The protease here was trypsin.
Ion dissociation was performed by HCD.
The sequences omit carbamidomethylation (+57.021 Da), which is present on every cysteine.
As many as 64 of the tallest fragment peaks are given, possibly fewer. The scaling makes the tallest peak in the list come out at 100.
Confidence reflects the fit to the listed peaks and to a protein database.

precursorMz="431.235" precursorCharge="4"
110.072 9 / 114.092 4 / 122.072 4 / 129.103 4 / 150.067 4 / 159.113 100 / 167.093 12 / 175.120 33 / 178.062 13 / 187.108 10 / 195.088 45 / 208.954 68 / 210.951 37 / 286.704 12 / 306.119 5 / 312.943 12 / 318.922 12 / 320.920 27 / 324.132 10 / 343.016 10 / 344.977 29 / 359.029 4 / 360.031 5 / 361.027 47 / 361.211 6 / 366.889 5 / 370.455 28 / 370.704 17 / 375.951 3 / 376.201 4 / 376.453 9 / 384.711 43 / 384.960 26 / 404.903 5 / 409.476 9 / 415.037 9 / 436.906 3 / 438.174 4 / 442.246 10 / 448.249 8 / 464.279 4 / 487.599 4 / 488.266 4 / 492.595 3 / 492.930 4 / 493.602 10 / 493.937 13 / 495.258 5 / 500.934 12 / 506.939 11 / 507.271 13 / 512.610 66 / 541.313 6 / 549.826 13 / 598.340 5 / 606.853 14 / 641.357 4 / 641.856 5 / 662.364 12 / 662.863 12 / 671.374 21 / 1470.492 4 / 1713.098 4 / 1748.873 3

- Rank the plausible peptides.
  1) SVGHENPGSRELKRR | very high, 99%

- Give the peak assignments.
  - 175.120: y1 +R
- 286.704: y4^2+ +LKR
- 549.826: y9^2+
- 366.889: y9^3+
- 606.853: y10^2+ +N
- 404.903: y10^3+
- 671.374: y11^2+ +E
- 493.602: y12^3+ +H
- 370.455: y12^4+
- 512.610: y13^3+ +G
- 384.711: y13^4+
- 409.476: y14^4+ +V
- 187.108: b2 +SV
- 464.279: y7-17^2+
- 541.313: y9-17^2+
- 598.340: y10-17^2+
- 662.364: y11-18^2+
- 662.863: y11-17^2+
- 159.113: a2
- 306.119: int(GHE-18)
- 324.132: int(GHE)
- 438.174: int(GHEN)
- 110.072: immonium H
- 370.704: y12^4+ iso1
- 384.960: y13^4+ iso1
- 493.937: y12^3+ iso1